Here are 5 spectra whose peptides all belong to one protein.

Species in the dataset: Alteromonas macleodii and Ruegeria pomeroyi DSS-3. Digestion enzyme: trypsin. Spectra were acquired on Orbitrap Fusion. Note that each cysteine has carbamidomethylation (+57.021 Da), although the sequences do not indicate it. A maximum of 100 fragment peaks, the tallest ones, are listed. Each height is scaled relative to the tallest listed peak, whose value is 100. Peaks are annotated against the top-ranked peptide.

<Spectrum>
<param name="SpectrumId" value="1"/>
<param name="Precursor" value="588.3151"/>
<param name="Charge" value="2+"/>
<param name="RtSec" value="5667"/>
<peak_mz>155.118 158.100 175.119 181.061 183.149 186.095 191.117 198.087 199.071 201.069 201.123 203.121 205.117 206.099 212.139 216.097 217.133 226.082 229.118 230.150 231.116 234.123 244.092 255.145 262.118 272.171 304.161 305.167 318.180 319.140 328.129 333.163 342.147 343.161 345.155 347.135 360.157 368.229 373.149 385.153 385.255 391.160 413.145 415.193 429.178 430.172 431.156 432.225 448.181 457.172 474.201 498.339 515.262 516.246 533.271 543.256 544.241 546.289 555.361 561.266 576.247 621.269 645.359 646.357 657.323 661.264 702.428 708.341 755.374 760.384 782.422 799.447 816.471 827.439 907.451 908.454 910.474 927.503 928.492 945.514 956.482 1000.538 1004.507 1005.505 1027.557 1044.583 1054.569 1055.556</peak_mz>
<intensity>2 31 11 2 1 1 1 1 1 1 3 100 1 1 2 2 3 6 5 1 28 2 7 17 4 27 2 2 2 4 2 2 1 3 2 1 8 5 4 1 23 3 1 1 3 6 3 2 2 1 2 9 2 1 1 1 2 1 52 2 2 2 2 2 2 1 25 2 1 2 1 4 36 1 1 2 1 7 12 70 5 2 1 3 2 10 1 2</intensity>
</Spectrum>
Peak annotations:
175.12,y1 +R
272.17,y2 +P
385.26,y3 +L
498.34,y4 +I
555.36,y5 +G
702.43,y6 +F
816.47,y7 +N
945.51,y8 +E
1044.58,y9 +V
231.12,b2 +MV
360.16,b3 +E
474.20,b4 +N
621.27,b5 +F
255.15,y2-NH3
368.23,y3-NH3
799.45,y7-NH3
927.50,y8-H2O
928.49,y8-NH3
1027.56,y9-NH3
342.15,b3-H2O
457.17,b4-NH3
661.26,b6-NH3
203.12,a2
201.12,int. VE-CO
216.10,int. EN-CO
226.08,int. EN-H2O
229.12,int. VE
234.12,int. NF-CO
244.09,int. EN
262.12,int. NF
318.18,int. FGI
319.14,int. NFG
343.16,int. VEN
373.15,int. ENF-H2O
391.16,int. ENF
432.23,int. NFGI
448.18,int. ENFG
Candidates: {"MVENFGILPR": 0.99}

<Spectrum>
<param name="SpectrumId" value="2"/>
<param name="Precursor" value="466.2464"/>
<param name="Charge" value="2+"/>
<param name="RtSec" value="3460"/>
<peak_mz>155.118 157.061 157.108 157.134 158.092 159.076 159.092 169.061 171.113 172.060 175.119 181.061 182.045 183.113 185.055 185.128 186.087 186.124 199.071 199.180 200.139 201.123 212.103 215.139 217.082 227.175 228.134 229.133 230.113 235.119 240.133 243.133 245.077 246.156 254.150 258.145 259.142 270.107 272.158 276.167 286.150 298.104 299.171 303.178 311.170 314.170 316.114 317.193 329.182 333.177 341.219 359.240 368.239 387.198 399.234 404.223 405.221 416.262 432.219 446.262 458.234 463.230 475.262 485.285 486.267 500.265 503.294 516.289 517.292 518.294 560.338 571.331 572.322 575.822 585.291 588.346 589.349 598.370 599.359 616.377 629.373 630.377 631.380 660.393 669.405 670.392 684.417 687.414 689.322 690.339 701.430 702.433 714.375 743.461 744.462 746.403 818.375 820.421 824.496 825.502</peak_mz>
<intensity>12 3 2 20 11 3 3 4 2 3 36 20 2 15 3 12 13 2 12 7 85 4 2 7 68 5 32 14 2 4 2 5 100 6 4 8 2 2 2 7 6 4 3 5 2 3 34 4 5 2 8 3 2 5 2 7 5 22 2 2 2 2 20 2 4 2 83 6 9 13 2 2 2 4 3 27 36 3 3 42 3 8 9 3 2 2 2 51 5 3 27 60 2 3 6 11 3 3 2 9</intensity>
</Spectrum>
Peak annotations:
175.12,y1 +R
246.16,y2 +A
359.24,y3 +L
416.26,y4 +G
503.29,y5 +S
616.38,y6 +L
687.41,y7 +A
245.08,b2 +DE
316.11,b3 +A
157.11,y1-H2O
158.09,y1-NH3
399.23,y4-NH3
485.29,y5-H2O
486.27,y5-NH3
598.37,y6-H2O
669.41,y7-H2O
670.39,y7-NH3
298.10,b3-H2O
217.08,a2
157.13,int. AL-CO
171.11,int. GL
183.11,int. LS-H2O
185.13,int. AL
201.12,int. LS
240.13,int. LSG-H2O
254.15,int. ALS-H2O
258.15,int. LSG
272.16,int. ALS
314.17,int. EAL
329.18,int. ALSG
Candidates: {"DEALSGLAR": 0.99}
Another precursor seems to contribute: NIILATGAR, 2+, precursor 464.78. Ions: b2 228.13, y3 303.18, b3 341.22, y4 404.22, y5 475.26, y6 588.35, y7 701.43

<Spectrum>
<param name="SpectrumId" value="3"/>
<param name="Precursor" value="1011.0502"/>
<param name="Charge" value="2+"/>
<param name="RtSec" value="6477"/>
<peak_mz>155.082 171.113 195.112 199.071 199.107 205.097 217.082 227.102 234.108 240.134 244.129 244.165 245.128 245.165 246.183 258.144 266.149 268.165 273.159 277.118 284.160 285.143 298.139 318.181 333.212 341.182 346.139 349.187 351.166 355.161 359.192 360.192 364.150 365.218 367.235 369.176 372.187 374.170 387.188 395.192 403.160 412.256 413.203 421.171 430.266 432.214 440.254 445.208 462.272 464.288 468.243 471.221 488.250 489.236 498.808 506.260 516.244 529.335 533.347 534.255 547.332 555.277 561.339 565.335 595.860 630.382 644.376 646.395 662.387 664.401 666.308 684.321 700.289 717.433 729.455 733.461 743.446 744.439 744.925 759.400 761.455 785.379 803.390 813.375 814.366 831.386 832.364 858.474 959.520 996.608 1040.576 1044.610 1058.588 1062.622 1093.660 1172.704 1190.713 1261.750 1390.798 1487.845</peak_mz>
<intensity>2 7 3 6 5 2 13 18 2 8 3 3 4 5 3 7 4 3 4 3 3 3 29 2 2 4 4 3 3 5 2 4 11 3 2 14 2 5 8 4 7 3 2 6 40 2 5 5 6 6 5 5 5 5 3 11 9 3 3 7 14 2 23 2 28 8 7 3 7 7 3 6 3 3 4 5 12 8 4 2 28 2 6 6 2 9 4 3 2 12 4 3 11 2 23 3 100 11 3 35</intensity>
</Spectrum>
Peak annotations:
246.18,y2 +VK
333.21,y3 +S
430.27,y4 +P
529.34,y5 +V
630.38,y6 +T
729.46,y7 +V
996.61,y10 +PGL
498.81,y10^2+
1093.66,y11 +P
547.33,y11^2+
1190.71,y12 +P
595.86,y12^2+
1261.75,y13 +A
1390.80,y14 +E
1487.85,y15 +P
171.11,b2 +GL
258.14,b3 +S
387.19,b4 +E
534.26,b5 +F
831.39,b8 +PEA
412.26,y4-H2O
1172.70,y12-H2O
240.13,b3-H2O
369.18,b4-H2O
516.24,b5-H2O
813.38,b8-H2O
359.19,a4
506.26,a5
803.39,a8
155.08,int. PG
195.11,int. PP
199.07,int. SE-H2O
199.11,int. PE-CO
217.08,int. SE
227.10,int. PE
245.13,int. FP
266.15,int. APP
268.17,int. PGL
277.12,int. EF
284.16,int. VPS
298.14,int. PEA
346.14,int. SEF-H2O
349.19,int. PPPG
364.15,int. SEF
365.22,int. PPGL
367.24,int. PGLV
374.17,int. EFP
395.19,int. PEAP
445.21,int. FPEA
462.27,int. PPPGL
464.29,int. PPGLV
561.34,int. PPPGLV
565.34,int. PPGLVT
Candidates: {"GLSEFPEAPPPGLVTVPSVK": 0.99}

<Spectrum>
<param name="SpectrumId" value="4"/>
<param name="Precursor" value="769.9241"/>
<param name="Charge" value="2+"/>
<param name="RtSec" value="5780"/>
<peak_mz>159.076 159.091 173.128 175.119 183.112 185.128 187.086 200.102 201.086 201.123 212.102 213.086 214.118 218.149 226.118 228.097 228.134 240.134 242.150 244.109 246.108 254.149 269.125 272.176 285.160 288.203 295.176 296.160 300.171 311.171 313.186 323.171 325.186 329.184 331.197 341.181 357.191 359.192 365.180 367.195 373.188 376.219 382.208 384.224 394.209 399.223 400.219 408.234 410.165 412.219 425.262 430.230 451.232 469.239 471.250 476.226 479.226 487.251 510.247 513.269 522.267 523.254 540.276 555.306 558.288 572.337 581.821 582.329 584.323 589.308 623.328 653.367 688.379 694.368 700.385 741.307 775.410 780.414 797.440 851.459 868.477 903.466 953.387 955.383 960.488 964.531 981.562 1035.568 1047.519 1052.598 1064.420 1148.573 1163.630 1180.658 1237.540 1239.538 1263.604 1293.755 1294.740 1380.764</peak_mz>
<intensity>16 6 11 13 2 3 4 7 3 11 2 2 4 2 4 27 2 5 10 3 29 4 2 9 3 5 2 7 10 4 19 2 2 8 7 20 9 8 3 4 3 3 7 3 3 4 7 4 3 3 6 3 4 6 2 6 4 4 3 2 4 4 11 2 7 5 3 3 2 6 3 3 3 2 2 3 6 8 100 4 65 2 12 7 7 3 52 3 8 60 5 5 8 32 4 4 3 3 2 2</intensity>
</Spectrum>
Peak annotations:
175.12,y1 +R
288.20,y2 +L
425.26,y3 +H
700.39,y5 +QF
797.44,y6 +P
868.48,y7 +A
981.56,y8 +L
1052.60,y9 +A
1180.66,y10 +Q
1380.76,y12 +SL
159.08,b2 +SA
246.11,b3 +S
359.19,b4 +L
487.25,b5 +Q
558.29,b6 +A
408.23,y3-NH3
555.31,y4-NH3
780.41,y6-NH3
851.46,y7-NH3
964.53,y8-NH3
1035.57,y9-NH3
1163.63,y10-NH3
228.10,b3-H2O
341.18,b4-H2O
469.24,b5-H2O
540.28,b6-H2O
653.37,b7-H2O
331.20,a4
173.13,int. SL-CO
183.11,int. SL-H2O
185.13,int. AL
200.10,int. QA
201.12,int. SL
226.12,int. PQ
242.15,int. LQ
311.17,int. SLQ-H2O
313.19,int. LQA
329.18,int. SLQ
373.19,int. PQF
384.22,int. QALA
400.22,int. ASLQ
510.25,int. PQFH
623.33,int. PQFHL
Candidates: {"SASLQALAPQFHLR": 0.99}
Another precursor seems to contribute: LWGVQPDMMCTAK, 2+, precursor 768.85. Ions: y2 218.15, b2 300.17, b3 357.19, y4 479.23, y6 741.31, y8 953.39, y11 1237.54

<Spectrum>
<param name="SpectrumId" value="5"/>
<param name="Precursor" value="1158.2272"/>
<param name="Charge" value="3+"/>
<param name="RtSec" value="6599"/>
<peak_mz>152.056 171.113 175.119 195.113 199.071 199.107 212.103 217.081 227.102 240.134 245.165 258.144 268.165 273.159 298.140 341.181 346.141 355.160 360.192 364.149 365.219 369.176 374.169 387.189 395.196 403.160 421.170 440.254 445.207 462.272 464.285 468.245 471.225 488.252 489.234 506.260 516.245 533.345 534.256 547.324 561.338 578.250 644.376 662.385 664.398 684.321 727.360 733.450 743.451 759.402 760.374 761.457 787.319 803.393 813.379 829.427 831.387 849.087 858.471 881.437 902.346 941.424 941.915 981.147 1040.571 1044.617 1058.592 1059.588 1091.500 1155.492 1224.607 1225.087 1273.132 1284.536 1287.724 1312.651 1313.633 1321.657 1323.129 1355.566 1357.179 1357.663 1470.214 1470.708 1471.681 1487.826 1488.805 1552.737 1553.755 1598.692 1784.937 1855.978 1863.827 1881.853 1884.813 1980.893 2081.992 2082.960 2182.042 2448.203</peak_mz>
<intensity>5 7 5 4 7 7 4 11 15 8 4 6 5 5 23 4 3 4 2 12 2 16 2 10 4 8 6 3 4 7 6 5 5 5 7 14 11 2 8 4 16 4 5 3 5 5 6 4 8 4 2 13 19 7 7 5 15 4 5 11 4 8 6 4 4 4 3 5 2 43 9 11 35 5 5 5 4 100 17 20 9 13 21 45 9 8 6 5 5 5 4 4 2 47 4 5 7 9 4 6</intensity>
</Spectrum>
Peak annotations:
175.12,y1 +R
395.20,y3 +GY
787.32,y6 +TMC
902.35,y7 +D
1155.49,y10 +PGV
578.25,y10^2+
1284.54,y11 +E
1355.57,y12 +A
1598.69,y14 +KD
1881.85,y17 +PSV
941.42,y17^2+
1980.89,y18 +V
2081.99,y19 +T
2448.20,y23
1224.61,y23^2+
1273.13,y24^2+ +P
1321.66,y25^2+ +P
1357.18,y26^2+ +A
1470.21,y28^2+ +PE
171.11,b2 +GL
258.14,b3 +S
387.19,b4 +E
534.26,b5 +F
831.39,b8 +PEA
1863.83,y17-H2O
1312.65,y25-H2O^2+
240.13,b3-H2O
369.18,b4-H2O
516.25,b5-H2O
813.38,b8-H2O
506.26,a5
803.39,a8
195.11,int. PP
199.07,int. SE-H2O
199.11,int. PE-CO
217.08,int. SE
227.10,int. PE
268.17,int. PGL
298.14,int. PEA
346.14,int. SEF-H2O
355.16,int. AEPG
364.15,int. SEF
365.22,int. PPGL
374.17,int. EFP
445.21,int. FPEA
462.27,int. PPPGL
464.29,int. PPGLV
561.34,int. PPPGLV
1470.71,y28^2+ isotope
Candidates: {"GLSEFPEAPPPGLVTVPSVKDAEPGVDTMCGYR": 0.99}

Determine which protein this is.
Helicase, putative (SPO1417, Q5LTJ7, Ruegeria pomeroyi).

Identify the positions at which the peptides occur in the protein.
SASLQALAPQFHLR (525-538), DEALSGLAR (620-628), MVENFGILPR (634-643), GLSEFPEAPPPGLVTVPSVK (696-715), GLSEFPEAPPPGLVTVPSVKDAEPGVDTMCGYR (696-728).

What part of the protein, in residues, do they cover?
Residues covered: 66; residues in the protein: 959; coverage: 7%.